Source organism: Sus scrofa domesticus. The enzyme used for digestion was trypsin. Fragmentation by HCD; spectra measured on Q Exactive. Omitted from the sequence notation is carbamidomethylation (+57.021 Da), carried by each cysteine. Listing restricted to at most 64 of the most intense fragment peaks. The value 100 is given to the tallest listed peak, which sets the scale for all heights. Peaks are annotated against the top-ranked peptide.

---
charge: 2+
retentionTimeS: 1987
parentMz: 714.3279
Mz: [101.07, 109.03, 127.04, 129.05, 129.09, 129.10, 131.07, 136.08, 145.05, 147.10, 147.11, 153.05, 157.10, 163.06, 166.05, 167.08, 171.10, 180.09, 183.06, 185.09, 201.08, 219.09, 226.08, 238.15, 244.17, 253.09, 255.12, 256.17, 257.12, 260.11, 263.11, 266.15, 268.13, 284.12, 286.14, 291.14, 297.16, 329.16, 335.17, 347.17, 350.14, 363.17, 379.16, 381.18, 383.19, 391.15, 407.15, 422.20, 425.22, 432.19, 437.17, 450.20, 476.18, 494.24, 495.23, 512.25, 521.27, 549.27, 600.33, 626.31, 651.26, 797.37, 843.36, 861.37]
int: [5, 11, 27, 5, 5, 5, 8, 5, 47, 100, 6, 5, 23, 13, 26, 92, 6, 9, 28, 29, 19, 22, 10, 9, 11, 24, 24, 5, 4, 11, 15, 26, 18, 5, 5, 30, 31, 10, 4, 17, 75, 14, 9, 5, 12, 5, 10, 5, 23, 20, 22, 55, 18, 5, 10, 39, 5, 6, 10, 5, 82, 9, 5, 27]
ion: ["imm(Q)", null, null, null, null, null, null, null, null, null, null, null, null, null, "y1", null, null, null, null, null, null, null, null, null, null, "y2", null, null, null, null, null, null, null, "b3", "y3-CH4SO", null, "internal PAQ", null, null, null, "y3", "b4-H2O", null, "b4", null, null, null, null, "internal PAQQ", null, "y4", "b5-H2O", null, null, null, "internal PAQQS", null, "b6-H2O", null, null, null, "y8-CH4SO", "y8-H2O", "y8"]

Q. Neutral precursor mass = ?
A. 1426.641 Da, from (m/z − 1.00728) × 2.

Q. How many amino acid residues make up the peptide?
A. It has 14 residues.

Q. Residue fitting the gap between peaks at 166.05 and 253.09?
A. The separation is 87.04, consistent with serine (S) at residue mass 87.03.

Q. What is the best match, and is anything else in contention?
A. [Gln->pyro-Glu]-QATPSVPAQQSPSM[Oxidation]
P(correct): 0.99

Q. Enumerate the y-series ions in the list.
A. y1, y2, y3, y4 and y8.

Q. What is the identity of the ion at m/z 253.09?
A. It is y2 at m/z 253.09: the last 2 residues (SM), charge 1+.

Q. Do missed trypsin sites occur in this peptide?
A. Count: 0.